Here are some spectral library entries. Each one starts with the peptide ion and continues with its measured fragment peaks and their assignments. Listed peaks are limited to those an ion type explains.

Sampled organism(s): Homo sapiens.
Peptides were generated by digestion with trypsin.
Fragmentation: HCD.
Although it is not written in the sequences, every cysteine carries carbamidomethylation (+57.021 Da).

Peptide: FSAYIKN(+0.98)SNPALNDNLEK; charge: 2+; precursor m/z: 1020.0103
* 1329.625: 100.0 = y12
* 441.212: 83.0 = a4
* 288.134: 73.2 = b3-H2O
* 129.102: 71.0 = y1-H2O
* 136.076: 66.4 = imm(Y)
* 1457.723: 58.6 = y13
* 306.146: 58.4 = b3
* 469.211: 52.7 = b4
* 1214.617: 52.1 = y11
* 1013.519: 51.1 = y9
* 732.352: 40.2 = y6
* 503.283: 37.8 = y4
* 554.302: 35.4 = a5
* 825.418: 31.8 = b7
* 120.081: 31.7 = imm(F)
* 235.109: 31.7 = b2
* 322.141: 30.9 = int SAY
* 217.098: 30.4 = b2-H2O
* 1011.505: 29.8 = prec-NH3(2+)
* 258.146: 28.0 = y2-H2O
* 582.293: 27.9 = b5
* 242.186: 25.9 = int IK
* 1026.500: 24.5 = b9
* 147.113: 22.6 = y1
* 207.113: 21.9 = a2
* 564.282: 14.2 = y10(2+)
* 389.238: 13.5 = y3
* 276.157: 12.5 = y2
* 435.226: 11.3 = int SAYI
* 130.087: 11.2 = y1-NH3
* 845.436: 10.2 = y7
Probability: 98%

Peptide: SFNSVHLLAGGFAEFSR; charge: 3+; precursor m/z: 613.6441
* 207.113: 100.0 = a2
* 120.081: 77.3 = imm(F)
* 609.298: 75.5 = y5
* 941.440: 52.9 = y9
* 384.201: 44.4 = b7-H2O(2+)
* 870.412: 40.8 = y8
* 538.262: 30.0 = y4
* 110.071: 22.2 = imm(H)
* 1083.551: 21.1 = b11
* 813.396: 20.0 = y7
* 1167.612: 12.1 = y11
* 409.221: 11.8 = y3
* 1054.531: 11.5 = y10
* 652.834: 9.5 = y12(2+)
* 438.210: 9.5 = int NSVH
* 898.478: 9.2 = b8
* 785.401: 9.0 = b7
* 175.119: 7.0 = y1
* 235.109: 6.9 = b2
Probability: 99%